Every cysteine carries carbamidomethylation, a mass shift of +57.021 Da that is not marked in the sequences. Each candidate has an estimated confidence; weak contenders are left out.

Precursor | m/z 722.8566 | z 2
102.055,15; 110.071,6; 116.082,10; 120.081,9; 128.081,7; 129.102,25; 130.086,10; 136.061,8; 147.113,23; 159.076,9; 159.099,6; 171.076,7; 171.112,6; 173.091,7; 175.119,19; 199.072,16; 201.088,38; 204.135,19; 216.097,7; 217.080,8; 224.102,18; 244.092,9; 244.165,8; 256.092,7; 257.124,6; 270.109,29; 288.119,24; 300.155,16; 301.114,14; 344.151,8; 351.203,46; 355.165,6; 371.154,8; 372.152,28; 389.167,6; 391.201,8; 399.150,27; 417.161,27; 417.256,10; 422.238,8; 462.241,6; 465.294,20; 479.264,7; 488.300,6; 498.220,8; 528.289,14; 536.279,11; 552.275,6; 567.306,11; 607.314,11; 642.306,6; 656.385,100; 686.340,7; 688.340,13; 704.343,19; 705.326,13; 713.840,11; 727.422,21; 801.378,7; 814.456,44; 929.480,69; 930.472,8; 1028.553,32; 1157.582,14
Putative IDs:
* ESAEVDSAPAAGGRK, probability 99%
Formula: C58H97N19O24
Precursor error: +2.3 ppm
Bonds covered: 10 of 14
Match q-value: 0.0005
Protein match: Proteoglycan 4 (CELE_ZC449.5, Q23330)
Residues: 474-488
Measured neutral mass: 1443.699 Da
Fragment annotation:
102.06	a1
129.10	y1-H2O
130.09	y1-NH3
147.11	y1
159.08	int SA
173.09	int AE-CO
199.07	b2-H2O
201.09	int AE
217.08	b2
257.12	int AAGG
270.11	b3-H2O
288.12	b3
300.16	int AEV
371.15	int DSAP
389.17	a4
399.15	b4-H2O
417.16	b4
417.26	y4
488.30	y5
498.22	b5-H2O
656.39	y7
727.42	y8
814.46	y9
929.48	y10
1028.55	y11
1157.58	y12

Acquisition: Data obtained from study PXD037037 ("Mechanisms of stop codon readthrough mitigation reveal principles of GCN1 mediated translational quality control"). The study covers Caenorhabditis elegans and Homo sapiens. The protein sample was treated with trypsin for digestion. Tandem mass spectra were obtained on Q Exactive HF by means of HCD fragmentation.